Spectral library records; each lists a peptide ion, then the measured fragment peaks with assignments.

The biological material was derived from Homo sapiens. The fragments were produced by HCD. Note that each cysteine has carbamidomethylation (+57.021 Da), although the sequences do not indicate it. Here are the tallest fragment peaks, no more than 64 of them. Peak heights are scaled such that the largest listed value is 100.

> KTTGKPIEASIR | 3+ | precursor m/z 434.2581
785.450 : 100 (y7)
129.102 : 86
575.314 : 46 (y5)
186.123 : 35 (internal-GK)
446.271 : 25 (y4)
688.397 : 18 (y6)
393.228 : 14 (y7^2+)
175.119 : 14 (y1)
183.149 : 13 (internal-PI-28)
287.171 : 9 (internal-TGK)
375.234 : 8 (y3)
586.834 : 8 (y11^2+)
516.313 : 8 (b5)
544.271 : 7
970.567 : 7 (y9)
130.086 : 6
175.108 : 5 (internal-TT-28)
110.071 : 5
369.225 : 5
557.302 : 5 (y5-18)
725.412 : 5
147.113 : 5
536.310 : 5 (y10^2+)
457.276 : 4 (y8^2+)
388.218 : 4 (b4)
349.731 : 4
269.160 : 4 (internal-TGK-18)
341.216 : 4
211.144 : 4 (internal-PI)
767.439 : 4 (y7-18)
156.076 : 3
242.113 : 3
185.128 : 3
115.086 : 3
203.102 : 3 (internal-TT)
271.176 : 3 (y2-17)
724.408 : 3
340.184 : 3 (internal-PIE)
158.092 : 3 (y1-17)
326.182 : 3
185.092 : 3 (internal-TT-18)
307.187 : 3 (b6^2+)
626.320 : 3
768.427 : 3 (y7-17)
384.224 : 3 (y7-18^2+)
570.360 : 2
332.192 : 2
370.208 : 2 (b4-18)
298.673 : 2 (b6-17^2+)
541.622 : 2
469.313 : 2
288.203 : 2 (y2)
195.113 : 2
169.097 : 2
352.197 : 2
213.123 : 2 (b2-17)
212.139 : 2 (b2-18)
428.254 : 2 (b8^2+)
428.582 : 2 (precursor-17^3+)
151.086 : 2
485.270 : 2
358.207 : 2 (y3-17)
232.140 : 2
340.725 : 2
Chance of being right: 99%